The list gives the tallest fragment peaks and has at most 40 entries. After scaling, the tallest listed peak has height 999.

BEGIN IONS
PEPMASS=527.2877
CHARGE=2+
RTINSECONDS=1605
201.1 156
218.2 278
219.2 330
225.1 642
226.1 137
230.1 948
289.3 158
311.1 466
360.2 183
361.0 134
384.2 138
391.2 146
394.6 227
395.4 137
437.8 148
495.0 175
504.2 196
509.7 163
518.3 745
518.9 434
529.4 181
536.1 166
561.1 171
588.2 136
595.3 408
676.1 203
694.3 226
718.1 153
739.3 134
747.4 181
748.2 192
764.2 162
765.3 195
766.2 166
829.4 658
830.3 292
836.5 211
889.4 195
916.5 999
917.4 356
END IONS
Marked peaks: y2 (218.2), y4 (360.2), y5(2+) (230.1), y6 (588.2), y9 (829.4), y10 (916.5), b2 (225.1), b6 (595.3), b7 (694.3), b8 (765.3), b9 (836.5), y2-17 (201.1), b8-18 (747.4), b10-18 (889.4), p-18(2+) (518.3), y9 iso1 (830.3), y10 iso1 (917.4)
Peptide: HSGLAEVAAAK (prob. 99%)
Molecular formula: C45H76N14O15; Precursor mass error: -0.6 ppm; Matched intensity: 60%; Peptide ends: one end was not made by the enzyme

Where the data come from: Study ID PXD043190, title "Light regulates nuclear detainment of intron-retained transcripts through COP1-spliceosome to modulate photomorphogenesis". The sample was prepared from Arabidopsis thaliana. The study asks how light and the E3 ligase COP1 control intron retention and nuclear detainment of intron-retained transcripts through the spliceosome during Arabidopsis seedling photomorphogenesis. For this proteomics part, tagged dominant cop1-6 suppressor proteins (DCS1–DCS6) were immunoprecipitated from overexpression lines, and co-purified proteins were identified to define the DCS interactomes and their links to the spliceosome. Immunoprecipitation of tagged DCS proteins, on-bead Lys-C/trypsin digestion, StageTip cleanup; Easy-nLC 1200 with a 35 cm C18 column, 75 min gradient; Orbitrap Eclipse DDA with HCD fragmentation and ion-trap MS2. The sample: genotype: DCS5 overexpression (YFP tag); treatment: immunoprecipitation bait DCS5 (YFP tag). The peptides result from digestion with trypsin. Precursors were fragmented using HCD. Fragment masses are of low resolution, good to about 0.5 m/z.